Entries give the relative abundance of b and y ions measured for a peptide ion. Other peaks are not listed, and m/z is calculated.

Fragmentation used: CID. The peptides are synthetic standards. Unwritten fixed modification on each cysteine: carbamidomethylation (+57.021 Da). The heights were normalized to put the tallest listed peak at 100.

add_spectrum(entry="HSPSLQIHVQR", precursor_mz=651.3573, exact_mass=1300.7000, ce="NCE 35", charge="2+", peaks=[(225.098,21,"b2"),(303.178,3,"y2"),(402.246,5,"y3"),(447.269,1,"y7++"),(490.785,1,"y8++"),(522.267,3,"b5"),(539.305,33,"y4"),(564.301,1,"b10++"),(582.828,38,"y10++"),(763.410,5,"b7"),(780.448,8,"y6"),(893.532,2,"y7"),(900.469,3,"b8"),(980.564,3,"y8"),(999.537,3,"b9"),(1077.616,100,"y9"),(1127.596,2,"b10"),(1164.648,5,"y10")])

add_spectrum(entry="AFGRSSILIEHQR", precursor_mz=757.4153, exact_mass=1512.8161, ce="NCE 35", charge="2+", peaks=[(276.134,2,"b3"),(303.178,6,"y2"),(360.195,1,"b7++"),(398.227,2,"y6++"),(432.235,14,"b4"),(440.236,62,"y3"),(454.769,2,"y7++"),(473.279,2,"b9++"),(498.285,5,"y8++"),(519.267,6,"b5"),(541.801,2,"y9++"),(569.279,25,"y4"),(606.299,18,"b6"),(619.852,6,"y10++"),(648.363,15,"y11++"),(670.359,28,"b12++"),(682.363,22,"y5"),(719.383,9,"b7"),(721.897,9,"y12++"),(795.447,25,"y6"),(832.468,14,"b8"),(908.531,12,"y7"),(945.552,32,"b9"),(995.563,19,"y8"),(1074.594,100,"b10"),(1082.595,43,"y9"),(1211.653,16,"b11"),(1238.696,2,"y10"),(1339.712,26,"b12")])

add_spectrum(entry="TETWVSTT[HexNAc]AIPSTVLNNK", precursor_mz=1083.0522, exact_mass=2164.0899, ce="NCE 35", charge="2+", peaks=[(375.199,1,"y3"),(488.283,6,"y4"),(587.351,3,"y5"),(617.293,5,"b5"),(688.399,3,"y6"),(704.325,2,"b6"),(775.431,4,"y7"),(805.373,3,"b7"),(824.444,1,"y14++"),(872.484,100,"y8"),(917.483,2,"y15++"),(985.568,16,"y9"),(1056.605,14,"y10"),(1360.732,4,"y11"),(1461.780,2,"y12"),(1548.812,5,"y13"),(1677.822,1,"b14")])

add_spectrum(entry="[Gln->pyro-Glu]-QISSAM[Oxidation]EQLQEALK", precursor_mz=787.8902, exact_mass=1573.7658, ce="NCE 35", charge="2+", peaks=[(260.197,6,"y2"),(312.155,4,"b3"),(331.234,15,"y3"),(399.187,3,"b4"),(415.243,4,"y7++"),(460.277,36,"y4"),(470.225,12,"b5"),(479.764,2,"y8++"),(553.282,9,"y9++"),(588.335,48,"y5"),(588.800,23,"y10++"),(617.260,25,"b6"),(632.316,27,"y11++"),(675.832,100,"y12++"),(701.419,35,"y6"),(732.374,4,"y13++"),(746.303,21,"b7"),(829.478,32,"y7"),(874.361,17,"b8"),(958.520,36,"y8"),(987.445,55,"b9"),(1105.556,35,"y9"),(1115.504,11,"b10"),(1176.593,7,"y10"),(1244.546,19,"b11"),(1263.625,1,"y11"),(1315.583,24,"b12"),(1428.667,42,"b13")])

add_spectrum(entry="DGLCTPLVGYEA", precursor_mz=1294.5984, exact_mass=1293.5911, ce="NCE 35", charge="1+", peaks=[(538.251,3,"y5"),(547.218,3,"b5"),(748.388,81,"y7"),(757.355,13,"b7"),(849.435,17,"y8"),(856.423,100,"b8"),(913.445,14,"b9"),(1009.466,6,"y9"),(1076.508,55,"b10"),(1122.550,3,"y10"),(1179.571,8,"y11"),(1205.551,64,"b11")])

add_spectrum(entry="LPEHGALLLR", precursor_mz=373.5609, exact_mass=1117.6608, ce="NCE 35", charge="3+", peaks=[(257.689,2,"y4++"),(288.203,5,"y2"),(303.156,3,"b6++"),(359.698,2,"b7++"),(390.248,7,"y7++"),(401.287,7,"y3"),(416.240,1,"b8++"),(454.769,6,"y8++"),(503.296,100,"y9++"),(514.371,5,"y4"),(605.304,2,"b6"),(642.430,2,"y6"),(718.388,1,"b7")])